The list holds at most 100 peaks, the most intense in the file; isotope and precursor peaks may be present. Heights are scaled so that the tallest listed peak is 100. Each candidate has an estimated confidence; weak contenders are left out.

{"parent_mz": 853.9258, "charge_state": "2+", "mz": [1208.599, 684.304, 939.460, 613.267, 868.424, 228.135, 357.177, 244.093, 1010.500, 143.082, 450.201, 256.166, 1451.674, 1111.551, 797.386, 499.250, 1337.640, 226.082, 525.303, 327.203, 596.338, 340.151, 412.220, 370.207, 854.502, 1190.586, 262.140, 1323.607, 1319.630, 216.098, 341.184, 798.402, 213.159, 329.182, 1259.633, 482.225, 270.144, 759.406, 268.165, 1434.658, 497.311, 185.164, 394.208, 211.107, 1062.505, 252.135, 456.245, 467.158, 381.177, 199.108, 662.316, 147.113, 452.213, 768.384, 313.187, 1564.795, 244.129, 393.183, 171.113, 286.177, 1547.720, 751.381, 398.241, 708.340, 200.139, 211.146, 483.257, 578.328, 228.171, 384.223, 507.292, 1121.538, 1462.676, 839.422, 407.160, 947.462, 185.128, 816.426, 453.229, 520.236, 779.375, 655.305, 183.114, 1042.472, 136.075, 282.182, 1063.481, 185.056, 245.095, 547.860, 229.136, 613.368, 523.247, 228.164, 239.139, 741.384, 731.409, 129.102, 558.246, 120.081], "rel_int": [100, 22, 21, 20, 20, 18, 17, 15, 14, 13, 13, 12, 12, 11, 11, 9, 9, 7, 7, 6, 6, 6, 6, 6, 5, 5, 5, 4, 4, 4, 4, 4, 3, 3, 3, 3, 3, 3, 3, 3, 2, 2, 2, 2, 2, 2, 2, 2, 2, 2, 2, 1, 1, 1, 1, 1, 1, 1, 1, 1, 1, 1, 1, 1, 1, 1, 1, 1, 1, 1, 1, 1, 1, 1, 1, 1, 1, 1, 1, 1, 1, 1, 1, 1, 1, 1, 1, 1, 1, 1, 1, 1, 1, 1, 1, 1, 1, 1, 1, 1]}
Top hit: (+43.01)-VINEPTAAALAYGMDK
Probability: 75%
Precursor neutral mass: 1705.837 Da
Peak labels:
129.102	y1-H2O
136.075	imm Y
143.082	b1
147.113	y1
171.113	internal-PT-CO
185.128	internal-AL
199.108	internal-PT
200.139	internal-IN-CO
216.098	internal-NE-CO
226.082	internal-NE-H2O
228.135	internal-IN
228.171	a2
229.136	internal-IN isotope
244.093	internal-NE
244.129	y2-H2O
245.095	internal-NE isotope
252.135	internal-PTA-H2O
256.166	b2
262.140	y2
270.144	internal-PTA
327.203	internal-AAAL
341.184	internal-PTAA
357.177	internal-INE
370.207	b3
393.183	y3
412.220	internal-PTAAA
450.201	y4
467.158	internal-YGMD
482.225	b4-NH3
499.250	b4
525.303	internal-PTAAAL
613.267	y5
684.304	y6
768.384	b7
779.375	y7-H2O
797.386	y7
839.422	b8
868.424	y8
939.460	y9
1010.500	y10
1111.551	y11
1190.586	y12-H2O
1208.599	y12
1319.630	y13-H2O
1337.640	y13
1434.658	y14-NH3
1451.674	y14

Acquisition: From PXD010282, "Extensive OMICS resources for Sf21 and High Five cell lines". The study covers Spodoptera frugiperda and Trichoplusia ni. Sample details: strain: High Five; material: cells; extract: tryptic peptides, high pH reversed-phase prefractionated; method: MaxQuant Andromeda peak list, HCD FTMS. Proteins were cut into peptides with trypsin. Fragment m/z values are singly charged equivalents where a charge could be assigned, and as recorded otherwise.